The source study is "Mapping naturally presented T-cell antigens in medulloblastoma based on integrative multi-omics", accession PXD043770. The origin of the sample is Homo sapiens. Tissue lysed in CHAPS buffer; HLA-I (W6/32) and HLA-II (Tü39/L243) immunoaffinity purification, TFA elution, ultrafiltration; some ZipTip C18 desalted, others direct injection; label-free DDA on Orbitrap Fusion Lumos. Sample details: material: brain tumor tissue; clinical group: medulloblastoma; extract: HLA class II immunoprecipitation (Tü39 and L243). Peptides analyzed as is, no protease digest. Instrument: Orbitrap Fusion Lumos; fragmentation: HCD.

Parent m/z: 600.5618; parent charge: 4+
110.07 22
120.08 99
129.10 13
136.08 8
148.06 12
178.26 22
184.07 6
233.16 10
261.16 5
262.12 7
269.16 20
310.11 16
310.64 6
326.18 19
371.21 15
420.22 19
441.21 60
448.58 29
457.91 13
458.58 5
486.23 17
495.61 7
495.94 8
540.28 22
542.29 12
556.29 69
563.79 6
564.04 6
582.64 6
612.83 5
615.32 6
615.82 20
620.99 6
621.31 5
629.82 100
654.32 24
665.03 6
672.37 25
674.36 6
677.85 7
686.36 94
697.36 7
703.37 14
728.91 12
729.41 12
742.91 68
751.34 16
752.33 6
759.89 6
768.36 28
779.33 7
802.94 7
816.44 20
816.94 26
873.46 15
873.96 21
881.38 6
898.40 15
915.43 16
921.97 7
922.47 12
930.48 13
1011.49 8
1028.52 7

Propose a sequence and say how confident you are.
- RVDDKVNFHFILFNNVDGHL [confident]

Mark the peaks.
110.07,H immonium
120.08,b2-NH3++
233.16,internal FI-CO
261.16,internal FI
262.12,internal NF
269.16,y2
310.11,internal DGH
326.18,y3
371.21,b3
420.22,b10+++
441.21,y4
457.91,b11+++
486.23,b4
495.61,b12+++
495.94,b12+++ iso1
540.28,y5
556.29,b9++
582.64,b14+++
621.31,b10-NH3++
629.82,b10++
654.32,y6
677.85,b11-NH3++
686.36,b11++
742.91,b12++
751.34,y7-NH3
768.36,y7
816.44,b13++
816.94,b13++ iso1
873.46,b14++
873.96,b14++ iso1
898.40,y8-NH3
915.43,y8
921.97,b15-NH3++
922.47,b15-NH3++ iso1
930.48,b15++
1011.49,y9-NH3
1028.52,y9

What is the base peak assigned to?
Peak m/z 629.82 -> b10++: the first 10 residues (RVDDKVNFHF), charge 2+.

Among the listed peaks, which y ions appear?
y2, y3, y4, y5, y6, y7, y8 and y9.